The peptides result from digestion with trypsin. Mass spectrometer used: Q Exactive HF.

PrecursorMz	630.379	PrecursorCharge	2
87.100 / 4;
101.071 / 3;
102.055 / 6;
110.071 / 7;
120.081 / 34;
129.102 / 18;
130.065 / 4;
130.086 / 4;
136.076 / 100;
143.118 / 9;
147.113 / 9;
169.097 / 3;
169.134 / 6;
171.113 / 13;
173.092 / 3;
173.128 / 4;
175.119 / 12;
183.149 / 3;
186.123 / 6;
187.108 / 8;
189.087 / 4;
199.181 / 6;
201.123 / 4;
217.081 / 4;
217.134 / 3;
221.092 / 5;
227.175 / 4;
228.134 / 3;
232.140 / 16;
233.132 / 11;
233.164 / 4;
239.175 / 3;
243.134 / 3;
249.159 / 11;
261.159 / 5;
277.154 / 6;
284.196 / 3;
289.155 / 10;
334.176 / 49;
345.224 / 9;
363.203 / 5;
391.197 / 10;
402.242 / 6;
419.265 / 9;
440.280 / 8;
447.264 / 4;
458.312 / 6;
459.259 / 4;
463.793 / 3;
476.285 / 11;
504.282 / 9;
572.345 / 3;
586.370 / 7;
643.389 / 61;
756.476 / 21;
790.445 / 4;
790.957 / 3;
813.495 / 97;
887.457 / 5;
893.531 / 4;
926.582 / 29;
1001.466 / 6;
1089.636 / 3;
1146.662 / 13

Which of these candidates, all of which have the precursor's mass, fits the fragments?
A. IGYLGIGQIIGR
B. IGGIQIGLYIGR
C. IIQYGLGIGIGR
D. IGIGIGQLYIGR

The answer is IGYLGIGQIIGR, option A. Matched b and y ions per candidate: 16 for A, 7 for B, 7 for C and 7 for D.

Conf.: 0.99
Ions assigned: imm. Q = 101.071, imm. Y = 136.076, a2 = 143.118, b2 = 171.113, y1 = 175.119, int II-CO = 199.181, int GY = 221.092, int II = 227.175, int GIG = 228.134, y2 = 232.140, int YL-CO = 249.159, int YL = 277.154, int LGI = 284.196, b3 = 334.176, y3 = 345.224, int GYLG = 391.197, a4 = 419.265, b4 = 447.264, y4 = 458.312, y9++ = 463.793, a5 = 476.285, b5 = 504.282, y5 = 586.370, y6 = 643.389, y7 = 756.476, y8 = 813.495, y9 = 926.582, y10 = 1089.636, y11 = 1146.662